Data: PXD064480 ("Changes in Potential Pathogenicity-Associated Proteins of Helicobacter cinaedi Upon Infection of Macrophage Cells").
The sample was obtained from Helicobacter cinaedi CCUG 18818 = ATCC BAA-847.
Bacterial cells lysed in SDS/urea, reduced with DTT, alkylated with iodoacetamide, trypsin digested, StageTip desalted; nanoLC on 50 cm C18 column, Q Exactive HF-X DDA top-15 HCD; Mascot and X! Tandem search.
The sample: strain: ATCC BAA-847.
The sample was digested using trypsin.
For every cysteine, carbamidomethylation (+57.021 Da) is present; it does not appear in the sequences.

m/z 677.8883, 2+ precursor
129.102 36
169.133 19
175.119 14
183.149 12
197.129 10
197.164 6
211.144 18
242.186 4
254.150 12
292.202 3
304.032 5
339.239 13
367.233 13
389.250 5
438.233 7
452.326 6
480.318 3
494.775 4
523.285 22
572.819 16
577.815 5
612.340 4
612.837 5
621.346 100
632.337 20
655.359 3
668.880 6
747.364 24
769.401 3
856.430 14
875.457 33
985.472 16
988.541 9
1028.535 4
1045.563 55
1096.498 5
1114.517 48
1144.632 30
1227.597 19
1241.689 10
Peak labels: internal PV-CO at 169.13, y1 at 175.12, a2 at 183.15, internal PV at 197.13, b2 at 211.14, internal PVG at 254.15, b3-H2O at 292.20, a4 at 339.24, b4 at 367.23, y3 at 389.25, y7++ at 438.23, a5 at 452.33, b5 at 480.32, y8++ at 494.78, y9++ at 523.29, y10++ at 572.82, y11-H2O++ at 612.34, y11-NH3++ at 612.84, y11++ at 621.35, y5 at 632.34, parent-H2O++ at 668.88, y6 at 747.36, y7 at 875.46, y8 at 988.54, y9-NH3 at 1028.54, y9 at 1045.56, y10 at 1144.63, y11 at 1241.69
Rank 1: IPVGLKDNETIR
Conf.: 99%
PTMs: none; Theoretical neutral mass: 1353.7616 Da; Precursor mass error: +0.3 ppm; Explained intensity: 74%; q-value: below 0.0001; Protein match: Co-chaperone-curved DNA binding protein (cbpA, A0AAI8MLQ7); Residues: 168-179; Taxon: Helicobacter cinaedi; Observed mass: 1353.762 Da
Another precursor seems to contribute: KIEESNFAYVR (2+, m/z 678.35): b2 at 242.19, y5 at 655.36, y6 at 769.40, y7 at 856.43, y8 at 985.47, y9 at 1114.52, y10 at 1227.60